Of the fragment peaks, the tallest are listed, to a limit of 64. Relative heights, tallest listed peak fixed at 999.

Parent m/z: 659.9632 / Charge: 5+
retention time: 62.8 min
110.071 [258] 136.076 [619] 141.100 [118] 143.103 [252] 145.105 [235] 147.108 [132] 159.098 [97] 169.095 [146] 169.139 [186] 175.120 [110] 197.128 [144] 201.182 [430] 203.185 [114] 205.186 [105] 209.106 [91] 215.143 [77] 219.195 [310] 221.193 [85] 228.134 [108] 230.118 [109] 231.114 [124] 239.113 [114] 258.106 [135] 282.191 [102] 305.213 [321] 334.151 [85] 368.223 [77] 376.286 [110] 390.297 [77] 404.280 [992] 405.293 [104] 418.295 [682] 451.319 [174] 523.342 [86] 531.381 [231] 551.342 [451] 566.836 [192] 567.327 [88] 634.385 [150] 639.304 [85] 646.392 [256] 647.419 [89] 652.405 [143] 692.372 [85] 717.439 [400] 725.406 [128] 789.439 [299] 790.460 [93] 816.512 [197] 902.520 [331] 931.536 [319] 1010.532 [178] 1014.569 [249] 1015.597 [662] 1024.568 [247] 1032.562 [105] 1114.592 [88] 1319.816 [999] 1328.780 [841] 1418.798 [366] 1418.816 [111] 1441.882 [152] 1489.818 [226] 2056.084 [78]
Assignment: (itraq8)-VFTTQELVQAFTHAPATLEADRGGK(itraq8), highly likely
Modified residues: an iTRAQ 8-plex tag on the N-terminus and an iTRAQ 8-plex tag on K25; Chemical formula: C133[13C]14H235N39[15N]2O44; Calculated mass: 3294.7822 Da; Precursor mass error: -0.8 ppm; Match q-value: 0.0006; Protein: Activator of 90 kDa heat shock protein ATPase homolog 1 (AHSA1, O95433); Location: 225-249; Observed mass: 3294.780 Da; Residues the ladder does not order: T4-E6, L7-H13, P15-G24
Matched peaks:
110.071 [258] [imm. H] 136.076 [619] [n/a] 141.100 [118] [n/a] 143.103 [252] [n/a] 145.105 [235] [n/a] 147.108 [132] [n/a] 159.098 [97] [n/a] 169.095 [146] [n/a] 169.139 [186] [n/a] 175.120 [110] [n/a] 197.128 [144] [n/a] 201.182 [430] [n/a] 203.185 [114] [n/a] 205.186 [105] [n/a] 209.106 [91] [n/a] 215.143 [77] [n/a] 219.195 [310] [n/a] 221.193 [85] [n/a] 228.134 [108] [n/a] 230.118 [109] [n/a] 231.114 [124] [n/a] 239.113 [114] [n/a] 258.106 [135] [n/a] 282.191 [102] [n/a] 305.213 [321] [whole tag] 334.151 [85] [n/a] 368.223 [77] [n/a] 376.286 [110] [a1] 390.297 [77] [n/a] 404.280 [992] [b1] 405.293 [104] [n/a] 418.295 [682] [n/a] 451.319 [174] [y1] 523.342 [86] [n/a] 531.381 [231] [n/a] 551.342 [451] [b2] 566.836 [192] [n/a] 567.327 [88] [n/a] 634.385 [150] [b3-H2O] 639.304 [85] [n/a] 646.392 [256] [n/a] 647.419 [89] [n/a] 652.405 [143] [b3] 692.372 [85] [n/a] 717.439 [400] [n/a] 725.406 [128] [n/a] 789.439 [299] [n/a] 790.460 [93] [n/a] 816.512 [197] [n/a] 902.520 [331] [n/a] 931.536 [319] [n/a] 1010.532 [178] [b6] 1014.569 [249] [n/a] 1015.597 [662] [n/a] 1024.568 [247] [n/a] 1032.562 [105] [n/a] 1114.592 [88] [n/a] 1319.816 [999] [n/a] 1328.780 [841] [n/a] 1418.798 [366] [y11] 1418.816 [111] [n/a] 1441.882 [152] [n/a] 1489.818 [226] [y12] 2056.084 [78] [y17-H2O]

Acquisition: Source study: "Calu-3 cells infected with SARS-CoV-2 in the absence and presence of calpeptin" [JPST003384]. The origin of the sample is Homo sapiens. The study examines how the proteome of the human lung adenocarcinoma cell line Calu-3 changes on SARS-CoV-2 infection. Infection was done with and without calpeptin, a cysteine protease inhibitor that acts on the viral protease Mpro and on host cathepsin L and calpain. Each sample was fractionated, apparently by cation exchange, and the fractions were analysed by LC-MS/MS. The sample: strain: Calu-3; material: cells. The digesting enzyme was trypsin. Measured on TripleTOF 5600.